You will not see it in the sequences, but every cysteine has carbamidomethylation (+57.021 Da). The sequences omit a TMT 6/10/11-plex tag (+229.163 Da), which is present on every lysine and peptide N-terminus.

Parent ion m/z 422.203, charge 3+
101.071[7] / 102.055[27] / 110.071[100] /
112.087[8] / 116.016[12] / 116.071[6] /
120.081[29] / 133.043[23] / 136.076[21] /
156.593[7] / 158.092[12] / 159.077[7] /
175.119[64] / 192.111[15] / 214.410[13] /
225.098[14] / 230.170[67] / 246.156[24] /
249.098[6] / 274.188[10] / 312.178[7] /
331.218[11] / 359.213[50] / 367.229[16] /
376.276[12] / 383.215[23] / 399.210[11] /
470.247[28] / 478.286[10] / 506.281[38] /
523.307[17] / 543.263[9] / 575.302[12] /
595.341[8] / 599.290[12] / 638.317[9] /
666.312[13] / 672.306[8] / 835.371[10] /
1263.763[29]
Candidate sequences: {"EFCESHAR": 0.99}
Modifications: only the fixed ones | Molecular formula: C50[13C]4H82N15[15N]O17S | Monoisotopic mass: 1263.5869 Da | Share of listed intensity explained: 72% | Bond coverage: 7 of 7 | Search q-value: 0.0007 | From protein: SH2B adapter protein 1 (SH2B1, Q9NRF2) | Organism: Homo sapiens | Stretches of unproven order: none
Fragment annotation:
* 175.12 = y1
* 246.16 = y2
* 383.22 = y3
* 192.11 = y3 2+
* 470.25 = y4
* 599.29 = y5
* 359.21 = b1
* 506.28 = b2
* 666.31 = b3
* 158.09 = y1-NH3
* 331.22 = a1
* 478.29 = a2
* 638.32 = a3
* 225.10 = internal SH
* 102.06 = Imm-E
* 110.07 = Imm-H
* 112.09 = Imm-R-NH3
* 120.08 = Imm-F
* 133.04 = Imm-C(cam)
* 230.17 = intact tag

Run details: The sample was taken from Homo sapiens. enzyme=trypsin. Mass spectrometer used: Q Exactive HF-X. These are deconvoluted peaks, so an ion of higher charge, the precursor included, can appear at its 1+ m/z.